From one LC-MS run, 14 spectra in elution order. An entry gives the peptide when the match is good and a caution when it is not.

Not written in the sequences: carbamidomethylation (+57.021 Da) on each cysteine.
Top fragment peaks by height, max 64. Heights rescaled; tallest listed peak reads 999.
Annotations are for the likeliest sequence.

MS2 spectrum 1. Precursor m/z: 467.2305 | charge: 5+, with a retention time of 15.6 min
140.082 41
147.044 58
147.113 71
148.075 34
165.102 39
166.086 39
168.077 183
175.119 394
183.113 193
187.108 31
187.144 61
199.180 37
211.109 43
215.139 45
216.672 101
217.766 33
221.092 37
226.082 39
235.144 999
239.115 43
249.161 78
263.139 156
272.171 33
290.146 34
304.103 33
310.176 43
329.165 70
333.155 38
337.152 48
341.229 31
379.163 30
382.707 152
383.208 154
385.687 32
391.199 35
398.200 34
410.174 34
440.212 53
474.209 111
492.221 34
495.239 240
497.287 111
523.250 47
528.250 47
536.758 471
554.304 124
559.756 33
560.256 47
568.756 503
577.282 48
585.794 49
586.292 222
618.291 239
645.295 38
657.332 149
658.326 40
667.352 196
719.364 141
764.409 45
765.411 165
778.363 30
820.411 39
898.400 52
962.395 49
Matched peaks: [(147.113, "y1+ +K"), (310.176, "y2+ +Y"), (221.092, "b2+ +YG"), (618.291, "b12-H2O++")]
Best candidate: YGNQVGEHTLGPVHTHSAHYK (0.60)

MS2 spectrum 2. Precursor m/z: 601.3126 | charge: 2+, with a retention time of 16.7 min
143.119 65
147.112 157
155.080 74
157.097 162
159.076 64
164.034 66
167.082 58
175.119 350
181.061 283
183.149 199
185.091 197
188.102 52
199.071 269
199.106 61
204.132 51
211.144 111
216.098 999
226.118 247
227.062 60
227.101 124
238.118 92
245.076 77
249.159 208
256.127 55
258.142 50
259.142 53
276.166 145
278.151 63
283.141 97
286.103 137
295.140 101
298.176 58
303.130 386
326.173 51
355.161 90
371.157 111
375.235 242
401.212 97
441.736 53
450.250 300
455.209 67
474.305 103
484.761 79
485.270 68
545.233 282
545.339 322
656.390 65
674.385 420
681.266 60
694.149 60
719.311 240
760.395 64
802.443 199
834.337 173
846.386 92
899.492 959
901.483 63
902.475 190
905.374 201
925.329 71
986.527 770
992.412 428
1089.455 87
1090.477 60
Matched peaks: [(175.119, "y1+ +R"), (276.166, "y2+ +T"), (375.235, "y3+ +V"), (474.305, "y4+ +V"), (545.339, "y5+ +A"), (674.385, "y6+ +E"), (802.443, "y7+ +Q"), (899.492, "y8+ +P"), (450.250, "y8++"), (986.527, "y9+ +S"), (216.098, "b2+ +SQ"), (303.130, "b3+ +S"), (259.142, "y2-NH3+"), (441.736, "y8-NH3++"), (484.761, "y9-H2O++"), (199.071, "b2-NH3+"), (286.103, "b3-NH3+"), (188.102, "a2+"), (157.097, "internal-SP-CO"), (167.082, "internal-SP-H2O"), (185.091, "internal-SP"), (226.118, "internal-PQ"), (355.161, "internal-PQE")]
Best candidate: SQSPQEAVVTR (0.99)
Explained intensity: 59% | Protein: Periplakin (PPL, F1N2K8) | Residues the ladder does not order: S1-Q2

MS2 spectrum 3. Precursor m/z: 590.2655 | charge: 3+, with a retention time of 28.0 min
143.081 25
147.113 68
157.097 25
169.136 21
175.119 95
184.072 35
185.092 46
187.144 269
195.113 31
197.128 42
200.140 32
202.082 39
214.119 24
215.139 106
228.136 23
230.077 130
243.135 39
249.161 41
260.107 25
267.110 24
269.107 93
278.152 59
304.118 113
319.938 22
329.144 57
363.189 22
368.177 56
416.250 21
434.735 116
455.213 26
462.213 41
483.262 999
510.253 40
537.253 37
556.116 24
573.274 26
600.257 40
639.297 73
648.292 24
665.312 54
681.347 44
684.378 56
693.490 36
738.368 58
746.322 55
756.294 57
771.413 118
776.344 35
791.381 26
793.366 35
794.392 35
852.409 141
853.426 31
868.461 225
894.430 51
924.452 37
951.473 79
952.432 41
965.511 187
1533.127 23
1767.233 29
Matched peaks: [(147.113, "y1+ +K"), (278.152, "y2+ +M"), (537.253, "y4+ +MQ"), (665.312, "y5+ +Q"), (793.366, "y6+ +Q"), (894.430, "y7+ +T"), (269.107, "b2+ +MH"), (368.177, "b3+ +V"), (455.213, "b4+ +S"), (746.322, "b6+ +YQ"), (648.292, "y5-NH3+"), (776.344, "y6-NH3+"), (600.257, "b5-H2O+")]
Best candidate: MHVSYQETQQMQMK (0.90)
Explained intensity: 14% | Protein: Kinectin 1 (KTN1, A0AAA9SFW6) | Residues the ladder does not order: M1-H2, Y5-Q6, M11-Q12
Likely co-fragmented peptide: TLPPSGPQNLR, charge 2, m/z 590.33; its peaks: y1+ 175.119, b2+ 215.139, y6+ 684.378, y7+ 771.413, y8+ 868.461, y9+ 965.511

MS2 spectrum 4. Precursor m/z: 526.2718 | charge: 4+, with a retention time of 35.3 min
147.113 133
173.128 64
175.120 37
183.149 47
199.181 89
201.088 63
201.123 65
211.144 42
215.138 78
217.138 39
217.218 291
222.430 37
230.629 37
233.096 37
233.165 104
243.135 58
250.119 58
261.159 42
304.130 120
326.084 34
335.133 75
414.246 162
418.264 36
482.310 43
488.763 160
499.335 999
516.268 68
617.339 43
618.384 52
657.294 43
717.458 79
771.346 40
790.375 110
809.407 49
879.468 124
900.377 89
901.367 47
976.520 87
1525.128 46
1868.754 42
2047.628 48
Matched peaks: [(147.113, "y1+ +K"), (879.468, "y8+"), (976.520, "y9+ +P"), (488.763, "y9++"), (657.294, "b6+"), (900.377, "b8+ +NE")]
Best candidate: AGNREENEILPPDHLNGVK (0.90)
Explained intensity: 16% | Protein: 45 kDa calcium-binding protein (SDF4, Q3ZBZ1) | Residues the ladder does not order: A1-E6, N7-E8, P12-V18

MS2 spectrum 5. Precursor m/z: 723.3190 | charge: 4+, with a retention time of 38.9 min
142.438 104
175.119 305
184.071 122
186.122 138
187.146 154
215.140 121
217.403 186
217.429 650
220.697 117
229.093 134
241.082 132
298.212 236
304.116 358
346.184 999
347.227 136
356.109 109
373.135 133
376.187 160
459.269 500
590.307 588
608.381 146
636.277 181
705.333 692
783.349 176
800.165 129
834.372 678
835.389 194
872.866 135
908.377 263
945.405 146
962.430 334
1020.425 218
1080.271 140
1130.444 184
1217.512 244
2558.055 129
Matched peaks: [(175.119, "y1+ +R"), (346.184, "y3+ +GN"), (459.269, "y4+ +L"), (590.307, "y5+ +M"), (705.333, "y6+ +D"), (834.372, "y7+ +E"), (962.430, "y8+ +Q"), (215.140, "b2+ +LT"), (872.866, "b15++"), (908.377, "b16++ +A"), (945.405, "y8-NH3+"), (1020.425, "b18-NH3++"), (187.146, "a2+"), (304.116, "internal-DTS"), (373.135, "internal-EEN")]
Best candidate: LTDTSKDEENHEESEALQEDMLGNR (0.90)
Explained intensity: 60% | Protein: Cell division cycle and apoptosis regulator protein 1 (CCAR1, Q17R04) | Residues the ladder does not order: L1-T2, D3-E15, G23-N24

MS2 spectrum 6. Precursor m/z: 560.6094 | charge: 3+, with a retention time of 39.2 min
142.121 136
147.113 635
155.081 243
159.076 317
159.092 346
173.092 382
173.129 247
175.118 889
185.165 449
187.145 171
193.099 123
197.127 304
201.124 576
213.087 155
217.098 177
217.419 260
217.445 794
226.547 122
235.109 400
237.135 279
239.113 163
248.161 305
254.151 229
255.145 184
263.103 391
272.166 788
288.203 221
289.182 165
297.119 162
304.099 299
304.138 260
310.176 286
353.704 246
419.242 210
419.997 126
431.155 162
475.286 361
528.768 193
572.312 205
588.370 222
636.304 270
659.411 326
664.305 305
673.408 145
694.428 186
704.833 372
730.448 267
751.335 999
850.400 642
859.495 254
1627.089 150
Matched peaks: [(175.118, "y1+ +R"), (289.182, "y4++ +FRV"), (353.704, "y5++ +E"), (636.304, "y10++"), (704.833, "y11++ +H"), (173.092, "b2+ +AT"), (155.081, "b2-H2O+"), (254.151, "b3-H2O+")]
Best candidate: ATVHTDSFDEFRVR (0.90)
Explained intensity: 17% | Residues the ladder does not order: A1-T2, T5-D9, F11-V13
Likely co-fragmented peptide: FDEAAISIQK, charge 2, m/z 561.30; its peaks: y1+ 147.113, b2+ 263.103, y4+ 475.286, y5+ 588.370, y6+ 659.411, y7+ 730.448

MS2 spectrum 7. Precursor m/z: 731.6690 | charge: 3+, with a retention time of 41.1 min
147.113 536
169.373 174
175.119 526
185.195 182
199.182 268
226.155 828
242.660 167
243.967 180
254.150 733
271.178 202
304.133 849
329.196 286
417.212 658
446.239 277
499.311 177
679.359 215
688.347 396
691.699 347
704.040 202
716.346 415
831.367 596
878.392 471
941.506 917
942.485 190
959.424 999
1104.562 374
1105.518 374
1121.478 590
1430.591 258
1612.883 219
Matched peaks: [(147.113, "y1+ +K"), (878.392, "y7+"), (1121.478, "y9+ +NE"), (716.346, "b6+"), (831.367, "b7+ +D"), (959.424, "b8+ +Q"), (688.347, "a6+")]
Best candidate: RIEEGMDQINEDMREAEK (0.90)
Explained intensity: 32% | Protein: Synaptosomal-associated protein (SNAP23, A0ABZ3NNG4) | Residues the ladder does not order: R1-M6, N10-E11, D12-E17

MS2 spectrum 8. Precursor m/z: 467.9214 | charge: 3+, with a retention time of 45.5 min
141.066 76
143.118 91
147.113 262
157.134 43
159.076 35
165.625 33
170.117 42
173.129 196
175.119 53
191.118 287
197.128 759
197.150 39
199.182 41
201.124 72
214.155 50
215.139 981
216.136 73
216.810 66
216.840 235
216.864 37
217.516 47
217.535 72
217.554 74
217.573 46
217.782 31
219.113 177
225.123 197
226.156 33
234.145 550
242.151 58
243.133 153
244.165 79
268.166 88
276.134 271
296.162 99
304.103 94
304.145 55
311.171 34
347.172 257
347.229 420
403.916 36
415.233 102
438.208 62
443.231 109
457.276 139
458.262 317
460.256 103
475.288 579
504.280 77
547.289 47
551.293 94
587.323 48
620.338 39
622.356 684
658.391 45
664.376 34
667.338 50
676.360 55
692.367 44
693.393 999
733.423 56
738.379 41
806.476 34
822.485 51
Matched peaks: [(175.119, "y1+ +R"), (504.280, "y4+ +DLT"), (667.338, "y5+ +Y"), (738.379, "y6+ +A"), (415.233, "y11+++"), (159.076, "b2+ +SA"), (438.208, "b5+ +HAA"), (551.293, "b6+ +I"), (664.376, "b7+ +I"), (141.066, "b2-H2O+")]
Best candidate: SAHAAIIAYDLTR (0.90)
Explained intensity: 6% | Protein: Ras-related protein Rab-19 (RAB19, Q3ZC27) | Residues the ladder does not order: S1-A2, H3-A5, D10-T12

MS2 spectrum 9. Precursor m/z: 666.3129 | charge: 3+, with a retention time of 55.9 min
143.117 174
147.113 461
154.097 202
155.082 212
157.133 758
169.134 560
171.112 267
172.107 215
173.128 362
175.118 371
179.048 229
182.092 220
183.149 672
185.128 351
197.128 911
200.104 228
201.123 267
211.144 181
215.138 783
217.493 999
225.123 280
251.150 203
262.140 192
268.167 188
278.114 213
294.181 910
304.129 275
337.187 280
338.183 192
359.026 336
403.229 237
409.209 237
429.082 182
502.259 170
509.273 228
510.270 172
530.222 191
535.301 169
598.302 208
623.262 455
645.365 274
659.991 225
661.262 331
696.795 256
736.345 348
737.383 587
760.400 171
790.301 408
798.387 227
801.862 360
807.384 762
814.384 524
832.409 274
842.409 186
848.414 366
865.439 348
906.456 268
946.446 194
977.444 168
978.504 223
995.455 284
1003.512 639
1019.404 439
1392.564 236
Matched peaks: [(147.113, "y1+ +K"), (262.140, "y2+ +D"), (409.209, "y3+ +F"), (737.383, "y6+ +SLQ"), (865.439, "y7+ +Q"), (530.222, "b4+"), (661.262, "b5+ +M"), (790.301, "b6+ +E"), (1019.404, "b8+ +TQ"), (848.414, "y7-NH3+")]
Best candidate: ERDEMETQLQSLQFDK (0.99)
Explained intensity: 16% | Protein: Golgin A3 (GOLGA3, A0AAA9SFD3) | Residues the ladder does not order: E1-E4, T7-Q8, S11-Q13

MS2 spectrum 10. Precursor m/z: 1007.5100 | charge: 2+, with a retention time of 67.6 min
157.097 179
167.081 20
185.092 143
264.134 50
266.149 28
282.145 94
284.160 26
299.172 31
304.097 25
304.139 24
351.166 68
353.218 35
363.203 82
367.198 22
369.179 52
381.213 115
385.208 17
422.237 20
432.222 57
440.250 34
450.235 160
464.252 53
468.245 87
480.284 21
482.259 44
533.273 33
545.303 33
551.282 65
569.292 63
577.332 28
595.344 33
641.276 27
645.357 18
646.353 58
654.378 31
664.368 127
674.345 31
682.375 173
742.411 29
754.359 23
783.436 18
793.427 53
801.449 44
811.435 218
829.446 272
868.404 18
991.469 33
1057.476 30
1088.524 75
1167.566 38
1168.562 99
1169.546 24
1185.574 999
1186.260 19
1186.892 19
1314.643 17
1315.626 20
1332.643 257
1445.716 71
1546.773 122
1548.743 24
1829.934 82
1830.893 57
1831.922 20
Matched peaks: [(432.222, "y4+"), (545.303, "y5+ +L"), (674.345, "y6+ +E"), (991.469, "y9+ +STE"), (1088.524, "y10+ +P"), (1185.574, "y11+ +P"), (1332.643, "y12+ +F"), (1445.716, "y13+ +L"), (1546.773, "y14+ +T"), (1829.934, "y17+ +PSV"), (185.092, "b2+ +SP"), (282.145, "b3+ +P"), (369.179, "b4+ +S"), (468.245, "b5+ +V"), (569.292, "b6+ +T"), (682.375, "b7+ +L"), (829.446, "b8+ +F"), (1167.566, "y11-H2O+"), (1314.643, "y12-H2O+"), (1315.626, "y12-NH3+"), (167.081, "b2-H2O+"), (264.134, "b3-H2O+"), (351.166, "b4-H2O+"), (450.235, "b5-H2O+"), (551.282, "b6-H2O+"), (664.368, "b7-H2O+"), (811.435, "b8-H2O+"), (157.097, "a2+"), (440.250, "a5+"), (654.378, "a7+"), (801.449, "a8+"), (266.149, "internal-PSV-H2O"), (284.160, "internal-PSV"), (381.213, "internal-PPSV"), (385.208, "internal-PSVT"), (482.259, "internal-PPSVT"), (595.344, "internal-PPSVTL"), (641.276, "internal-PPSTEE"), (645.357, "internal-PSVTLF")]
Best candidate: SPPSVTLFPPSTEELNGNK (0.99)
Explained intensity: 82% | Residues the ladder does not order: S1-P2, S11-E13, N16-K19

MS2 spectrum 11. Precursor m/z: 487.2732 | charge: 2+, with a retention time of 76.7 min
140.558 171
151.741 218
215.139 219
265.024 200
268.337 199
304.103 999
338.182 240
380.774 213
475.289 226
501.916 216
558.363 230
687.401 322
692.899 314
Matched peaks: [(558.363, "y5+"), (687.401, "y6+ +E")]
Best candidate: (ac)-MLELAVQK (0.90)
Explained intensity: 15% | Protein: 26S proteasome non-ATPase regulatory subunit 7 (PSMD7, Q3ZBD0) | Residues the ladder does not order: M1-L2, L4-K8

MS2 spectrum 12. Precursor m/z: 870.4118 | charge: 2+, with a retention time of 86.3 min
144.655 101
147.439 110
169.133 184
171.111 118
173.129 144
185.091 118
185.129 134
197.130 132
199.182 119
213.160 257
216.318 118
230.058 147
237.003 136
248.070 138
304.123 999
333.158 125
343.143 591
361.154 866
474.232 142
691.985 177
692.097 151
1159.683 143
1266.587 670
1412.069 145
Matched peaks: [(1266.587, "y11+"), (248.070, "b2+ +CS"), (361.154, "b3+ +L"), (474.232, "b4+ +L"), (230.058, "b2-H2O+"), (343.143, "b3-H2O+"), (333.158, "a3+"), (171.111, "internal-IG")]
Best candidate: CSLLPQDMMSYIGPK (0.60)

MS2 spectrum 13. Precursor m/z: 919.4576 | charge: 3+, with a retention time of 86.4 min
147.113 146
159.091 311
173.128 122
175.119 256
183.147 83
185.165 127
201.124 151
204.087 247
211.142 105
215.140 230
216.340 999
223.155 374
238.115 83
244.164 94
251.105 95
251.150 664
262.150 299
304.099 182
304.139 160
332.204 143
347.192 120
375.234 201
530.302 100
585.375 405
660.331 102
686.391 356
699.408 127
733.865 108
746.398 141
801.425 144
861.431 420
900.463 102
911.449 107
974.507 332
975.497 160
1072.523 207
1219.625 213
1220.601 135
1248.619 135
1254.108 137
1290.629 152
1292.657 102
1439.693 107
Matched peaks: [(175.119, "y1+ +R"), (530.302, "y5+"), (686.391, "y7+ +GV"), (801.425, "y8+ +D"), (1072.523, "y11+ +GDV"), (1219.625, "y12+ +F"), (1290.629, "y13+ +A"), (251.150, "b2+ +HL"), (660.331, "b12++"), (733.865, "b13++ +F"), (332.204, "b3-H2O+"), (223.155, "a2+")]
Best candidate: HLVGGERDPMNLFAFGDVDGVGINAR (0.90)
Explained intensity: 31% | Protein: NHL repeat-containing protein 2 (NHLRC2, A4IF69) | Residues the ladder does not order: H1-L2, V3-L12, G16-V18, G20-V21, G22-A25

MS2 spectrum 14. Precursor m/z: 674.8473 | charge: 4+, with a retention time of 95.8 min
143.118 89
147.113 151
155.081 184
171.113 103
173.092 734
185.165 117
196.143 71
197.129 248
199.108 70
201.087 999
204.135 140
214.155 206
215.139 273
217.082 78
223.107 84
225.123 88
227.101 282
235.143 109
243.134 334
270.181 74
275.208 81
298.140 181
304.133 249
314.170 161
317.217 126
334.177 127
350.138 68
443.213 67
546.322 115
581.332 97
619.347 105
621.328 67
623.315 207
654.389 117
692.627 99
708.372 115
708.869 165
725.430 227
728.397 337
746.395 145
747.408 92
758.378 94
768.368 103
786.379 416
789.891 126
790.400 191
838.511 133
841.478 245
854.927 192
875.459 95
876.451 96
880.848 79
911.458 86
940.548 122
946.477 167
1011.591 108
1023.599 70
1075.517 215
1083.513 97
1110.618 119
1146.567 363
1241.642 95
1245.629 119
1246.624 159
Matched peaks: [(147.113, "y1+ +K"), (317.217, "y3+ +GL"), (654.389, "y6+ +HLS"), (725.430, "y7+ +A"), (838.511, "y8+ +L"), (1023.599, "y10+ +NA"), (1110.618, "y11+ +S"), (621.328, "y12++ +M"), (911.458, "y17-H2O++"), (225.123, "b2-NH3+"), (214.155, "a2+")]
Best candidate: QLSEGWRPCEVLMSNALAHLSGLK (0.90)
Explained intensity: 13% | Protein: Lysosomal alpha-mannosidase (MAN2B1, Q29451) | Residues the ladder does not order: Q1-L12, N15-A16, H19-S21, G22-L23
Likely co-fragmented peptide: AELEYGLVAEAEAEAAEKK, charge 3, m/z 674.34; its peaks: b2+ 201.087, y2+ 275.208, b3+ 314.170, b4+ 443.213, y5+ 546.322, y9+ 946.477, y10+ 1075.517, b11+ 1146.567, y12+ 1245.629

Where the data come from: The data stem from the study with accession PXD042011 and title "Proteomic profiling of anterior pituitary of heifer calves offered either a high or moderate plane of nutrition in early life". This one is from Bos taurus. Frozen pituitary tissue was bead-homogenised and the protein extracted, then digested with the PreOmics iST kit. Label-free LC-MS/MS used an M-Class UPLC coupled to a Q Exactive HF-X in random order. Proteins were quantified with MaxQuant. Digestion was done with trypsin. MS2 fragmentation method: HCD.